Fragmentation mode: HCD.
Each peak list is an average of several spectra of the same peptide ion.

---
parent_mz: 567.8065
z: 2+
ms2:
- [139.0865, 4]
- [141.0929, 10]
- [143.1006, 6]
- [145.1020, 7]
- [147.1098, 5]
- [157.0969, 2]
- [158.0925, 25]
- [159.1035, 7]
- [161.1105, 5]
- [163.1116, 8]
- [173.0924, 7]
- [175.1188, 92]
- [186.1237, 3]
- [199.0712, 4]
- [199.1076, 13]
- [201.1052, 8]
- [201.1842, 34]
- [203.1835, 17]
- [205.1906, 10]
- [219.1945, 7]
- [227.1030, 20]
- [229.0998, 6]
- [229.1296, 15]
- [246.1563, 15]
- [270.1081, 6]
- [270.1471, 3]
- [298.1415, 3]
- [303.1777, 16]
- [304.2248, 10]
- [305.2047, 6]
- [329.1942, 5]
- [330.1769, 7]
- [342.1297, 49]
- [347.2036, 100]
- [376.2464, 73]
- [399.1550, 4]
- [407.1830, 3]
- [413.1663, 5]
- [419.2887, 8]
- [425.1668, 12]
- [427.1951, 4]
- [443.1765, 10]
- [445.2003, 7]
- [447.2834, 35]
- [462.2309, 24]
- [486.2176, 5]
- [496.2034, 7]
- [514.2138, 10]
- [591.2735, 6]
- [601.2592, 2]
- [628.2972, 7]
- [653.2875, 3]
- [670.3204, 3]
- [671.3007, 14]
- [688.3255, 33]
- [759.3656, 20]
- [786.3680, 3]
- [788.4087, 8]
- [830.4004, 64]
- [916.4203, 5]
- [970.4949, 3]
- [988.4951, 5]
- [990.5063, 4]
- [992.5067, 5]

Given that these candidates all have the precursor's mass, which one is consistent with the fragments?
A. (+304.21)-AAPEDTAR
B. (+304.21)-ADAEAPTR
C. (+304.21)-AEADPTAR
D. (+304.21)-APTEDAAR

Answer: A, (+304.21)-AAPEDTAR.

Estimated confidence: firm, 99%
Peak identities:
- 347.20: y3
- 175.12: y1
- 376.25: b1
- 342.13: int PED
- 447.28: b2
- 688.33: y6
- 158.09: y1-NH3
- 462.23: y4
- 759.37: y7
- 227.10: int PE
- 229.13: y2-NH3
- 246.16: y2
- 671.30: y6-NH3
- 199.11: int PE-CO
- 443.18: int PEDT
- 514.21: int PEDTA
- 419.29: a2
- 788.41: b5
- 173.09: int TA
- 330.18: y3-NH3
- 445.20: y4-NH3
- 591.27: y5
- 413.17: int APED
- 329.19: y3-H2O
- 298.14: int APE
- 670.32: y6-H2O